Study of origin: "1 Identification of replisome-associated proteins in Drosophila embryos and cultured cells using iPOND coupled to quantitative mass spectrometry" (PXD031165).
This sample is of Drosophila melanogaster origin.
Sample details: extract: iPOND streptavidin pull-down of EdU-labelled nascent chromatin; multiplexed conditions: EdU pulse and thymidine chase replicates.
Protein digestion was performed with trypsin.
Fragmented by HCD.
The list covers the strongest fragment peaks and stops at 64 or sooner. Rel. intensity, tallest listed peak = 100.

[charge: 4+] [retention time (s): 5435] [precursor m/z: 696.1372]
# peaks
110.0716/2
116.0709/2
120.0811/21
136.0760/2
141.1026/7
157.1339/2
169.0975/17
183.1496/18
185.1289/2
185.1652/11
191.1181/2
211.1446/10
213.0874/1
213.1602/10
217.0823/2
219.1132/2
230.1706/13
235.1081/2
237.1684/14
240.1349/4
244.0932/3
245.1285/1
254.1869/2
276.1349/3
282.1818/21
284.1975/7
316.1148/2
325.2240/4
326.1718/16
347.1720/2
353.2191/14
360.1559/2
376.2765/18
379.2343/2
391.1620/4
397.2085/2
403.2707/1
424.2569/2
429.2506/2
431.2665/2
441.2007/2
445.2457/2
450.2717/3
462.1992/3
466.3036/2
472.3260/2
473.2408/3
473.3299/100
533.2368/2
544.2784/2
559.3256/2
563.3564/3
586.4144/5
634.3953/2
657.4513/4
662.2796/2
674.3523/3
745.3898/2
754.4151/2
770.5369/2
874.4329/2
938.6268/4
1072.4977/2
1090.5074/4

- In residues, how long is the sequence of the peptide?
  A total of 24 residues.

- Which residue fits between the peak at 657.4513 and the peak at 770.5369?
  The spacing of 113.0856 matches leucine or isoleucine (L/I), whose residue mass is 113.0841.

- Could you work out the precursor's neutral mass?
  Mass (neutral) 2780.520 Da, computed as (m/z − 1.00728) × 4.

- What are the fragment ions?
  y2 at 473.3299 | imm(F) at 120.0811 | internal PIA at 282.1818 | y1 at 376.2765 | internal PI-CO at 183.1496 | internal AP at 169.0975 | internal DPI at 326.1718 | y2²⁺ at 237.1684 | internal IAPA at 353.2191 | intact tag at 230.1706 | a2 at 185.1652 | b2 at 213.1602 | internal PI at 211.1446 | internal AP-CO at 141.1026 | b3 at 284.1975 | y3 at 586.4144 | internal APA at 240.1349 | b10 at 1090.5074 | y7 at 938.6268 | y4 at 657.4513 | internal FQD at 391.1620 | internal PIAPA at 450.2717 | internal AFQD at 462.1992 | internal QD at 244.0932 | internal PIDF at 473.2408 | internal FQ at 276.1349 | b6 at 674.3523 | internal PIAPAL at 563.3564 | internal AF at 219.1132 | internal AFQ at 347.1720 | b7 at 745.3898 | internal IA at 185.1289 | b8 at 874.4329 | internal DFP at 360.1559 | b10-H2O at 1072.4977 | b5 at 559.3256 | internal DPID at 441.2007 | internal IA-CO at 157.1339 | internal PALAI at 466.3036 | b4 at 431.2665 | internal AF-CO at 191.1181 | internal DAE at 316.1148 | y5 at 770.5369 | internal FPIA at 429.2506 | internal PIAP at 379.2343 | internal TD at 217.0823 | internal FP at 245.1285 | a4 at 403.2707 | internal DP at 213.0874

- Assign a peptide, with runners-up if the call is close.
  IVAFQDAETDPIDFPIAPALAIPK[TMT6plex]
ID confidence: secure, 99%

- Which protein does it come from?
  Acetyl-CoA acetyltransferase 1, isoform A (Acat1, Q9W3N9), residues 295 to 318.

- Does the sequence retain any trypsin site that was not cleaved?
  Count: 0.

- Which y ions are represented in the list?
  y1, y2, y3, y4, y5 and y7.